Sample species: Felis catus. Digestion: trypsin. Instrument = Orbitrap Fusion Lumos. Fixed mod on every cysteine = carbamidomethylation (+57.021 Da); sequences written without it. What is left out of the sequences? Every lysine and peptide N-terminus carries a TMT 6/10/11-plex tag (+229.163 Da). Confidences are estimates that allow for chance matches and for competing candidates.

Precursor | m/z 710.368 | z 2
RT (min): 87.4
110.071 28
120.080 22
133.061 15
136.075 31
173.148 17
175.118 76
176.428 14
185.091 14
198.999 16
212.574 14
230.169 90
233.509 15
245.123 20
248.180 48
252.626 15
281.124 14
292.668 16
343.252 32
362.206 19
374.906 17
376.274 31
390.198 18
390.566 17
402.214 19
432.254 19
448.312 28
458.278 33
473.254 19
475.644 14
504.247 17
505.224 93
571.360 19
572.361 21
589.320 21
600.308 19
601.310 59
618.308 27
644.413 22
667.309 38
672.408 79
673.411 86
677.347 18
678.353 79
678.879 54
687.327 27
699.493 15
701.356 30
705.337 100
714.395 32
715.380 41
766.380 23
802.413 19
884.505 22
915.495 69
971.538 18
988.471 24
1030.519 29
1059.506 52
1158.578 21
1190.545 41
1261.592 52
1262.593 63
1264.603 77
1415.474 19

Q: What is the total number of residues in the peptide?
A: 10 residues.

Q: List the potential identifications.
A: CDLSPWAVSR (almost certain, 99%)

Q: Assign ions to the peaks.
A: y1 at 175.118, whole tag at 230.169, y2-NH3 at 245.123, a1 at 362.206, b1 at 390.198, y4 at 432.254, b2 at 505.224, y5-NH3 at 601.310, b3 at 618.308, a4 at 677.347, b4-H2O at 687.327, precursor-H2O++ at 701.356, b4 at 705.337, y6 at 715.380, y8 at 915.495, b6 at 988.471, y9 at 1030.519, b7 at 1059.506, b8 at 1158.578

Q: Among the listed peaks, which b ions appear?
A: b1, b2, b3, b4, b6, b7 and b8.